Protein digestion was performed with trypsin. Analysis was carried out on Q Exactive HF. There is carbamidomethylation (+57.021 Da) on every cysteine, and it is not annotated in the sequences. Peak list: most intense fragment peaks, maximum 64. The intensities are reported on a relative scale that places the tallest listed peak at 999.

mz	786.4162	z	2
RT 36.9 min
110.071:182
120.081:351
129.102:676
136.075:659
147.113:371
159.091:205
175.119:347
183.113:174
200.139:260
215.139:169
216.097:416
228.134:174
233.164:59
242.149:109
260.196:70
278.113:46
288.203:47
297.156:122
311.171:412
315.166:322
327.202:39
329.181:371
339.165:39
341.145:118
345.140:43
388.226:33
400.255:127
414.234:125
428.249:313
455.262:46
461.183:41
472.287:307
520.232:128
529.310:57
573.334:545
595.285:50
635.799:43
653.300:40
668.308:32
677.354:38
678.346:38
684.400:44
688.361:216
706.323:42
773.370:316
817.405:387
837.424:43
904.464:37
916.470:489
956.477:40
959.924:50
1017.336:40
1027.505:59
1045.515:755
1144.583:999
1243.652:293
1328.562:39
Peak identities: {"175.119": "y1 +R", "288.203": "y2 +I", "472.287": "y4 +PS", "573.334": "y5 +T", "688.361": "y6 +D", "817.405": "y7 +E", "916.470": "y8 +V", "1045.515": "y9 +E", "1144.583": "y10 +V", "1243.652": "y11 +V", "329.181": "b3 +ISQ", "428.249": "b4 +V", "455.262": "y4-NH3", "1027.505": "y9-H2O", "677.354": "y12-H2O²⁺", "183.113": "b2-H2O", "311.171": "b3-H2O", "400.255": "a4", "200.139": "internal QV-CO", "216.097": "internal SQ", "228.134": "internal QV", "297.156": "internal SQV-H2O", "315.166": "internal SQV", "327.202": "internal QVV", "414.234": "internal SQVV"}
Best hit: ISQVVEVEDTPSIR
Estimated confidence: 99%
Molecular formula: C67H114N18O25; Backbone bonds with an ion: 10 of 13; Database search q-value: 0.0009; Observed mass: 1570.818 Da